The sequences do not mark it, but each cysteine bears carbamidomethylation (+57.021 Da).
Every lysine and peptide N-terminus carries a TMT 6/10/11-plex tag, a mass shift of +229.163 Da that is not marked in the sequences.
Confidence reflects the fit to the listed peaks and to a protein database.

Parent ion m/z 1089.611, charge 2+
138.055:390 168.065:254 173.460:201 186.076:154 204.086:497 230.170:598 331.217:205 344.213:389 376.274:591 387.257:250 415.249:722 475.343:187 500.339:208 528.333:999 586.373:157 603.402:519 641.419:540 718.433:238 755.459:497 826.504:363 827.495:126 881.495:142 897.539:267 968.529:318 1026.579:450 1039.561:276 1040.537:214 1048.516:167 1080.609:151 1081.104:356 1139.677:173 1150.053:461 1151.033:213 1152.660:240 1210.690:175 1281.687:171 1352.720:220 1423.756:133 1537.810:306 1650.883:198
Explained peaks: 376.274 = y1; 475.343 = y2; 603.402 = y3; 718.433 = y4; 881.495 = y5; 968.529 = y6; 1039.561 = y7; 1152.660 = y8; 1281.687 = y9; 1352.720 = y10; 1423.756 = y11; 1537.810 = y12; 1650.883 = y13; 344.213 = b1; 415.249 = b2; 528.333 = b3; 641.419 = b4; 755.459 = b5; 826.504 = b6; 897.539 = b7; 1026.579 = b8; 1139.677 = b9; 1210.690 = b10; 586.373 = y3-17; 387.257 = a2; 500.339 = a3; 1080.609 = p-18^2; 1081.104 = p-17^2; 230.170 = tag ion
Peptide: NAIINAAELASYDQVK
How sure: secure
Modified residues: only the fixed ones; Elemental formula: C91[13C]8H162N22[15N]2O30; Calculated mass: 2177.2098 Da; Explained intensity: 77%; Source protein: Mitochondrial uncoupling protein 1 (PUMP1, O81845); Residues: 186-201; Species: Arabidopsis thaliana; Precursor neutral mass: 2177.207 Da; Residues whose order the peaks leave open: none

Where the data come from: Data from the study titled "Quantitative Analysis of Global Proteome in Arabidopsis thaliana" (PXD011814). The sample was taken from Arabidopsis thaliana. Quantitative proteomics of Arabidopsis thaliana seedlings comparing the gr1 mutant with wild type. Samples were TMT 6-plex labelled, pooled and fractionated by high pH reverse-phase HPLC, so each run is one fraction of the mixed sample. Proteolysis: trypsin. The instrument was Q Exactive, and the fragmentation method was HCD.